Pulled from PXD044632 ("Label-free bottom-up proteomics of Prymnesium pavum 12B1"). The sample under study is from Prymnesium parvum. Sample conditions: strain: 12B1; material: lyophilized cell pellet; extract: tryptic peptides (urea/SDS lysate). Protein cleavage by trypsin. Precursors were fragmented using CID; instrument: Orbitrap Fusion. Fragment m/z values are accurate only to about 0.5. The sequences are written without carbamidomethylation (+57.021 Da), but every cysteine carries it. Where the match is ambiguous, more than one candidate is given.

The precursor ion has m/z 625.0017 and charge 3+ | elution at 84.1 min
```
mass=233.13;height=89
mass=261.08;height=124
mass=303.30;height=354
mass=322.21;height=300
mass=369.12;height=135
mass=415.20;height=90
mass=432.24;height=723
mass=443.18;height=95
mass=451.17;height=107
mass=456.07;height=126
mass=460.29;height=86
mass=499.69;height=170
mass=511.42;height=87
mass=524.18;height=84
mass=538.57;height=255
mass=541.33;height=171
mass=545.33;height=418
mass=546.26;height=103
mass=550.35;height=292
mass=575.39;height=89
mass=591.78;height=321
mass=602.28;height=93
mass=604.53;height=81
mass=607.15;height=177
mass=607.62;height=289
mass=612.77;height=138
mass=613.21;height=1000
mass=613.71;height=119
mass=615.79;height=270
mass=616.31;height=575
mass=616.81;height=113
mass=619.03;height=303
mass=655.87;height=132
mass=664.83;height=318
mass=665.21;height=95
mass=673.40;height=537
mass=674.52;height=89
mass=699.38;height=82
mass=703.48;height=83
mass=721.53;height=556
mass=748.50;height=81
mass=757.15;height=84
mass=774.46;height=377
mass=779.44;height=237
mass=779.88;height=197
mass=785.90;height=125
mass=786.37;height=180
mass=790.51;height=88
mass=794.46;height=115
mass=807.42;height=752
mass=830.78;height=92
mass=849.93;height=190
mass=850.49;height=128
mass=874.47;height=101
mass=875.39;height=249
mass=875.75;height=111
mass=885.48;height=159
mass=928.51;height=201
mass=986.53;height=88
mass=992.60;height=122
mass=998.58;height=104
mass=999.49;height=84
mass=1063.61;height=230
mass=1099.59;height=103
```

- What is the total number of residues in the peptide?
  It contains 16 residues.

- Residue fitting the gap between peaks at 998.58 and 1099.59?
  They sit 101.01 apart, and that matches threonine (T) (residue mass 101.05).

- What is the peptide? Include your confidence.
  KLESQIGELTTQLEQR
Probability: 99%
Other possibilities: nothing close

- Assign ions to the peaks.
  [(303.30, "y2"), (415.20, "y3-NH3"), (432.24, "y3"), (443.18, "b8++"), (541.33, "b10-H2O++"), (545.33, "y4"), (546.26, "y4 iso1"), (550.35, "b10++ or y9-H2O++"), (619.03, "precursor-H2O+++"), (655.87, "b12-H2O++"), (664.83, "b12++"), (673.40, "y5"), (674.52, "y5 iso1"), (699.38, "b6 or y12-H2O++"), (721.53, "b13++"), (774.46, "y6"), (785.90, "b14++"), (849.93, "b15++"), (875.39, "y7"), (885.48, "b8"), (998.58, "b9"), (999.49, "b9 iso1"), (1099.59, "b10")]

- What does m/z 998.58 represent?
  m/z 998.58 corresponds to b9, i.e. the first 9 residues (KLESQIGEL), charge 1+.

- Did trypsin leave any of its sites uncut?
  n = 1; after K1.

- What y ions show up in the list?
  y2, y3, y4, y5, y6 and y7.